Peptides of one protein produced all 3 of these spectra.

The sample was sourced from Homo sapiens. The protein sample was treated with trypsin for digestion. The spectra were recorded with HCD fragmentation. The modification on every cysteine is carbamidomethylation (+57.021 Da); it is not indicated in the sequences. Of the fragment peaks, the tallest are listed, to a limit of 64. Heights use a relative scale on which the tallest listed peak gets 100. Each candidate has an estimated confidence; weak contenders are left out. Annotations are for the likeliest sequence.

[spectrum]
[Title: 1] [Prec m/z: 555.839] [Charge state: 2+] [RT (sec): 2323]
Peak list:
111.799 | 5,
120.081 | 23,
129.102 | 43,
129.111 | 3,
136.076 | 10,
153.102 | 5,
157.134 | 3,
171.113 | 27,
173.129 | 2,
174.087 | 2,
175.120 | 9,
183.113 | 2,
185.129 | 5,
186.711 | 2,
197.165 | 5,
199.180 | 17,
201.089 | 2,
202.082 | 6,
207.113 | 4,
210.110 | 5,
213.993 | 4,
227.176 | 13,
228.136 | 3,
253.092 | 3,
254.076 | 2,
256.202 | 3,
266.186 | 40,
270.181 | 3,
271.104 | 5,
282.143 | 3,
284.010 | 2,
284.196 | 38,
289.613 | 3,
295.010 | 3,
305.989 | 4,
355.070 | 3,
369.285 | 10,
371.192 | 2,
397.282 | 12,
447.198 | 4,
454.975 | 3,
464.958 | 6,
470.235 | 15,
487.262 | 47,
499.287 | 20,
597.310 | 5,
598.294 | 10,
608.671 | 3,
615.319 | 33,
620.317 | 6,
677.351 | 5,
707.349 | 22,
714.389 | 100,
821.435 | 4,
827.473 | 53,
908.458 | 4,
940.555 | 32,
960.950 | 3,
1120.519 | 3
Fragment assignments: {"714.389": "y6", "827.473": "y7", "487.262": "y4", "266.186": "b2-H2O", "284.196": "b2", "615.319": "y5", "940.555": "y8", "171.113": "b1", "199.180": "internal LI-CO", "470.235": "y4-NH3", "227.176": "internal LI", "397.282": "b3", "598.294": "y5-NH3", "369.285": "a3", "175.120": "y1", "597.310": "y5-H2O", "256.202": "a2", "228.136": "internal VQ"}
Top hit: (ac)-KLIVQPNTR [good, 90%]

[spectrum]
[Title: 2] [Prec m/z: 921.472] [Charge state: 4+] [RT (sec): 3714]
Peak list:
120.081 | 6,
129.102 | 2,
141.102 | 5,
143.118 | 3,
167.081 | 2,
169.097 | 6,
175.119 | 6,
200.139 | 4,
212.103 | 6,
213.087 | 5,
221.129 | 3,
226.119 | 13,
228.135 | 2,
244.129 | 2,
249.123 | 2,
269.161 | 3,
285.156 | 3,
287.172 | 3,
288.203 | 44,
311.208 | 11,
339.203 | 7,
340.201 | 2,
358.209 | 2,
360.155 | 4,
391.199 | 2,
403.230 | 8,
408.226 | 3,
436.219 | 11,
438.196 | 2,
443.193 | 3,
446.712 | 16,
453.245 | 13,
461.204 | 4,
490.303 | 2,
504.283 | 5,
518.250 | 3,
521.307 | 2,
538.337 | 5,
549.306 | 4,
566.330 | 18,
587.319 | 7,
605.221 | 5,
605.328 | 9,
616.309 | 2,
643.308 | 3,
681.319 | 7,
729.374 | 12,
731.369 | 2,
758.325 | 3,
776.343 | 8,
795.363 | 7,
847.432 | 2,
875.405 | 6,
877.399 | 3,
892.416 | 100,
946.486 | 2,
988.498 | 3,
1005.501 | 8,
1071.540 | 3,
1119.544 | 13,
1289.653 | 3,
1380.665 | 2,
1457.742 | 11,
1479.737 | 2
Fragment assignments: {"892.416": "y7", "288.203": "y2", "566.330": "internal PAGINI", "446.712": "y7++", "453.245": "internal PAGIN", "1119.544": "y9", "226.119": "b2-H2O", "729.374": "y13++", "1457.742": "y13", "605.328": "b5", "403.230": "y3", "1005.501": "y8", "587.319": "b5-H2O", "339.203": "internal GIPA", "681.319": "y5", "795.363": "y6", "120.081": "F immonium", "169.097": "internal PA", "175.119": "y1", "212.103": "internal PN", "605.221": "internal PNYDD", "213.087": "internal PD", "504.283": "b4", "141.102": "internal PA-CO", "461.204": "internal TPDF", "200.139": "internal IN-CO", "360.155": "internal PDF", "285.156": "internal GIN", "1289.653": "y11", "221.129": "internal FT-CO", "228.135": "internal IN", "244.129": "b2", "391.199": "b3", "847.432": "b15++", "731.369": "b13-H2O++", "490.303": "internal KFLT", "438.196": "y7-NH3++", "1380.665": "b12", "249.123": "internal FT", "1479.737": "b13"}
Top hit: DKFLTPDFTSLDVLTFAGSGIPAGINIPNYDDLR [firm, 99%]

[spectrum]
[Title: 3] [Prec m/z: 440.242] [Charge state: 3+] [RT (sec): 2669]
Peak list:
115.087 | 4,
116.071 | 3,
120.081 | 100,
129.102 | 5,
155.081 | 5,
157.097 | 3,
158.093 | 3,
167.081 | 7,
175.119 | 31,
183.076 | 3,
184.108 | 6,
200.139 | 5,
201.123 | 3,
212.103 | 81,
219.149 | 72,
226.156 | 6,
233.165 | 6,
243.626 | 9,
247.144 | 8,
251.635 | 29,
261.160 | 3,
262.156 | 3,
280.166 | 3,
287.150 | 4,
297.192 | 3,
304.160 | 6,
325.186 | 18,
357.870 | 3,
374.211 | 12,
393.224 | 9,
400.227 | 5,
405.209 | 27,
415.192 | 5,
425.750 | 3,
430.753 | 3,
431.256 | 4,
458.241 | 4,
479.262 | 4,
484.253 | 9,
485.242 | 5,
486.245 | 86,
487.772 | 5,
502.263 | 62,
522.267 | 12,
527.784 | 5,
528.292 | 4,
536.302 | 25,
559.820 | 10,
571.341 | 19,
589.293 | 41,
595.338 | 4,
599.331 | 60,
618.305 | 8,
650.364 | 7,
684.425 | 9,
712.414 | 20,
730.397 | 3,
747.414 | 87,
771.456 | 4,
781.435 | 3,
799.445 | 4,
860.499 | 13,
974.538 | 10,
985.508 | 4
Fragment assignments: {"120.081": "F immonium", "486.245": "b4-H2O", "502.263": "y4", "599.331": "b5-H2O", "589.293": "y5", "175.119": "y1", "251.635": "y4++", "405.209": "y3", "712.414": "b6-H2O", "559.820": "y9++", "243.626": "b4-H2O++", "484.253": "y4-H2O", "304.160": "y2", "400.227": "b7-H2O++", "595.338": "y10++", "799.445": "b7-H2O", "201.123": "internal LS", "158.093": "y1-NH3", "183.076": "b2-H2O"}
Top hit: EAFRLLSPTER [firm, 99%]

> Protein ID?
Dipeptidyl peptidase 3 (DPP3, Q9NY33).

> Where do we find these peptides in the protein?
EAFRLLSPTER (21-31), DKFLTPDFTSLDVLTFAGSGIPAGINIPNYDDLR (366-399), KLIVQPNTR (670-678).

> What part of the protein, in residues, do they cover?
Sequence coverage: 54/737 residues, 7%.